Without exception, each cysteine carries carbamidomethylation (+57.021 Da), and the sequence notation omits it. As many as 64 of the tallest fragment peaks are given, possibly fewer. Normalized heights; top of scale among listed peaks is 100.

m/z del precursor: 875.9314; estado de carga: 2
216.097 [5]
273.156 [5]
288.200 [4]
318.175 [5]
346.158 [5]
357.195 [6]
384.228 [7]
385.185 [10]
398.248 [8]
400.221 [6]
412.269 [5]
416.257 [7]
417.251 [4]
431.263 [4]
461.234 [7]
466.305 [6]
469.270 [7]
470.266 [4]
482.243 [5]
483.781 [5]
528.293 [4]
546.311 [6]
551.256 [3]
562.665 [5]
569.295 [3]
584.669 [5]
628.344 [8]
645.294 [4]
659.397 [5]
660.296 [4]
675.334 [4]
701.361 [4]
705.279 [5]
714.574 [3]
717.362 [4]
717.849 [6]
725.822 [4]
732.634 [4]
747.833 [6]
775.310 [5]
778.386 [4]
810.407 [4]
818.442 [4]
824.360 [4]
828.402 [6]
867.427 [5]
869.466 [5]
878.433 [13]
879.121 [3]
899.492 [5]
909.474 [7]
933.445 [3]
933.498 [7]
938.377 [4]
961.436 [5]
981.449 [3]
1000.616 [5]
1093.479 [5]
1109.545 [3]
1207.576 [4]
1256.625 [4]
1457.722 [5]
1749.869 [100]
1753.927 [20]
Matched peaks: no assignments
Candidate sequences: none found
Measured neutral mass: 1749.848 Da

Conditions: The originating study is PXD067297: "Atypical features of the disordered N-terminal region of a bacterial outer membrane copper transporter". Biological source: Caulobacter vibrioides NA1000. The sample: strain: NA1000; medium: PYE. Proteins were digested with trypsin. The instrument was timsTOF Pro.